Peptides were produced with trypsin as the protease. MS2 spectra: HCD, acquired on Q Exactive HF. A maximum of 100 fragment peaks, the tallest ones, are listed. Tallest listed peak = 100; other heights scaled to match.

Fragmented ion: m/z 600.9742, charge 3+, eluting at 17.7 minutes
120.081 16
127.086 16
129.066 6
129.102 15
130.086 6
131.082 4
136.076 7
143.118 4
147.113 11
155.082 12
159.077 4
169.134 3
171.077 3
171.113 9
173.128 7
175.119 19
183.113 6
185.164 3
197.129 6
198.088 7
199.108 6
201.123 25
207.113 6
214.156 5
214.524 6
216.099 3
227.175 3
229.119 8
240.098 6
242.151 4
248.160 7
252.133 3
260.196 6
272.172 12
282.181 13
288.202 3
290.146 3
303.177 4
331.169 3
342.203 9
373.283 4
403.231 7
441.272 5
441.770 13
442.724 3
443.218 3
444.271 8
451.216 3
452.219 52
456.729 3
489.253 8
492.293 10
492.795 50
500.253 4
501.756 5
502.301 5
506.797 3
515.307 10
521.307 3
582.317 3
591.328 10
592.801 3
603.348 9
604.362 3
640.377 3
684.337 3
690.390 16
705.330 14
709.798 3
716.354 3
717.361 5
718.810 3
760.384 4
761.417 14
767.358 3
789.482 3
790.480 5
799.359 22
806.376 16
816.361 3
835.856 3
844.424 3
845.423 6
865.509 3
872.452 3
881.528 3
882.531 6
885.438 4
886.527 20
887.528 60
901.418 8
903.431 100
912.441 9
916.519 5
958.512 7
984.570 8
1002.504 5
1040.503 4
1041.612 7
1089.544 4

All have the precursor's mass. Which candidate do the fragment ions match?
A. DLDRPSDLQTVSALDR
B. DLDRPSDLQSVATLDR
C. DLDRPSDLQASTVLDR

Chosen: C (DLDRPSDLQASTVLDR).

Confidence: firm, 99%
Matched peaks:
175.119: y1
290.146: y2
403.231: y3
502.301: y4
603.348: y5
690.390: y6
761.417: y7
229.119: b2
500.253: b4
684.337: b6
799.359: b7
912.441: b8
456.729: b8^2
1040.503: b9
872.452: y8-NH3
201.123: a2